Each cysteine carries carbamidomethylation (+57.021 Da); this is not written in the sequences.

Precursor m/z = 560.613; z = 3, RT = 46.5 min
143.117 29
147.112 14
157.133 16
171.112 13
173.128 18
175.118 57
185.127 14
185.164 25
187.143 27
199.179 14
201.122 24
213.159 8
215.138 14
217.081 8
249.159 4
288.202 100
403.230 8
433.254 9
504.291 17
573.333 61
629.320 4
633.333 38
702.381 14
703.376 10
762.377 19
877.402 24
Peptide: RYLAEEDTEGLDIR
Estimated probability: 99%
Modified residues: none | Molecular formula: C71H114N20O27 | Theoretical neutral mass: 1678.8162 Da | Intensity explained: 73% | Neutral mass: 1678.817 Da | Order taken from the database: R1-L3, G10-L11
Labelled peaks:
* 175.12 = y_1
* 288.20 = y_2
* 403.23 = y_3
* 573.33 = y_5
* 702.38 = y_6
* 433.25 = b_3
* 504.29 = b_4
* 633.33 = b_5
* 762.38 = b_6
* 877.40 = b_7
* 143.12 = internal GL-CO
* 157.13 = internal LA-CO
* 171.11 = internal GL
* 185.13 = internal LA
* 217.08 = internal DT

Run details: Dental calculus demineralised in 0.5 M EDTA, reduced, alkylated, trypsin digested via FASP (Z samples) or SP3 (DA samples), C18 StageTip clean-up; nanoLC C18 HSS T3, data-dependent HCD top-12 on Q Exactive or Q Exactive HF. Recorded for this sample: organism: Homo sapiens; material: dental calculus (ancient). Digestion protease: trypsin. Which instrument? Q Exactive HF.